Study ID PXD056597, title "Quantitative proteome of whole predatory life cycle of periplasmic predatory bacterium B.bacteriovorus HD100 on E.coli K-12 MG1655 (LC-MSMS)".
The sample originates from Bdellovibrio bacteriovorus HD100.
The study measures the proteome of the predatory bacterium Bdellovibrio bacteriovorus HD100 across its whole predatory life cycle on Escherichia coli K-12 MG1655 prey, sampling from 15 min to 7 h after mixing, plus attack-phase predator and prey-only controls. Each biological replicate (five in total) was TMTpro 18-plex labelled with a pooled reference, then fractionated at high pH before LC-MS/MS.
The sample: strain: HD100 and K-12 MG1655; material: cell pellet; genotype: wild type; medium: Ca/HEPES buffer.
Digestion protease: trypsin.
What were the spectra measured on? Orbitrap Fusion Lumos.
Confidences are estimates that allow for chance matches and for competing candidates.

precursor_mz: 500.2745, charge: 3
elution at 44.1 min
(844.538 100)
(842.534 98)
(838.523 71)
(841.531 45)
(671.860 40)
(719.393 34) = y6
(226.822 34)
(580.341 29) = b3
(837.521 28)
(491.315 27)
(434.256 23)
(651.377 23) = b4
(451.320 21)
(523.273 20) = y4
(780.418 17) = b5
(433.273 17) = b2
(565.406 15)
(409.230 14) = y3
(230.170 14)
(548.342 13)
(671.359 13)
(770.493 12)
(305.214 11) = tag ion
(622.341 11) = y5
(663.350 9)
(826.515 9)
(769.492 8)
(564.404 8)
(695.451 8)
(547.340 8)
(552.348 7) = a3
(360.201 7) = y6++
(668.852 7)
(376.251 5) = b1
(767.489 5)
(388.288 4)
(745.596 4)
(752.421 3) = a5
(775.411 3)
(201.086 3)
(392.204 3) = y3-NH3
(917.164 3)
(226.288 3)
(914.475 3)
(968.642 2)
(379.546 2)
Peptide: [TMTpro]-AGFAEPVNPHR
Assignment confidence: secure, 99%
PTMs: a TMTpro tag on the N-terminus
Theoretical neutral mass: 1497.8013 Da
Mass error: +0.2 ppm
Matched intensity: 24%
Source protein: Integrase (B9G79_07710, A0A1Z3N7L3)
Location: 222-232
Precursor neutral mass: 1497.802 Da